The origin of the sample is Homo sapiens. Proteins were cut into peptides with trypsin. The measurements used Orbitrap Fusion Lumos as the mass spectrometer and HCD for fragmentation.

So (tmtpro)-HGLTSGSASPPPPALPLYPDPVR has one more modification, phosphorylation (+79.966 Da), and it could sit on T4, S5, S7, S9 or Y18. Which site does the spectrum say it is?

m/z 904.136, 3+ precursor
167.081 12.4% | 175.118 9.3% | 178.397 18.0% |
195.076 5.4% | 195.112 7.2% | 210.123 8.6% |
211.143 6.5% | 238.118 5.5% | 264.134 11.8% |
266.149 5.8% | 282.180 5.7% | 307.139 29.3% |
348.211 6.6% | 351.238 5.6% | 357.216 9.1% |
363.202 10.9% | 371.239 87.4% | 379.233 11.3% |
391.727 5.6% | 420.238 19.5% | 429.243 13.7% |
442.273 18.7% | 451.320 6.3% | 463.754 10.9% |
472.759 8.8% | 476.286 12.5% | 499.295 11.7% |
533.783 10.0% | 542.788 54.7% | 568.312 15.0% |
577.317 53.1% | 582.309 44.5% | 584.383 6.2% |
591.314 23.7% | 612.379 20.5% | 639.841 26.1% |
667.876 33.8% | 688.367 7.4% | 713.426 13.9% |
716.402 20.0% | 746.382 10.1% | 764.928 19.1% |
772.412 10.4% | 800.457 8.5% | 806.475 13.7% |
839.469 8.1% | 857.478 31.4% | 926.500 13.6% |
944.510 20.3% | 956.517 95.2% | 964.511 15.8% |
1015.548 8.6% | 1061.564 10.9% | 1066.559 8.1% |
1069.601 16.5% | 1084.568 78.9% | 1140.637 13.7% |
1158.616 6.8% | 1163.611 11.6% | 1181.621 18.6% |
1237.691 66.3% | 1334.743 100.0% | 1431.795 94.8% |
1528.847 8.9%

Site: S9. Peptide: (tmtpro)-HGLTSGSAS(ph)PPPPALPLYPDPVR. When tested against b7++ at 472.759 and b7 at 944.510, the placement at S9 holds and the placement at S7 does not. Agreement with b6++ at 429.243, b6 at 857.478 and b7 at 944.510 is found for S9 but not for S5. Agreement with b4 at 713.426, b6 at 857.478 and b7 at 944.510 is found for S9 but not for T4.

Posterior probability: 99%
What each peak is: y1 (175.118); y3 (371.239); y6 (746.382); y8 (956.517); y9 (1069.601); y10 (1140.637); y11 (1237.691); y12 (1334.743); y12++ (667.876); y13 (1431.795); y13++ (716.402); y14 (1528.847); y14++ (764.928); b1 (442.273); b2 (499.295); b3 (612.379); b4 (713.426); b4++ (357.216); b5 (800.457); b6 (857.478); b6++ (429.243); b7 (944.510); b7++ (472.759); b8 (1015.548); b4-H2O++ (348.211); b5-H2O++ (391.727); b6-H2O (839.469); b6-H2O++ (420.238); b7-H2O (926.500); b7-H2O++ (463.754); b9-H3PO4 (1084.568); b9-H3PO4++ (542.788); b10-H3PO4 (1181.621); b10-H3PO4++ (591.314); b11-H3PO4++ (639.841); b12-H3PO4++ (688.367); b14-H3PO4++ (772.412); a3 (584.383); int(PP) (195.112); int(LP) (211.143); int(PPA) (266.149); int(PAL) (282.180); int(PPPA) (363.202); int(PPAL) (379.233); int(PPPAL) (476.286)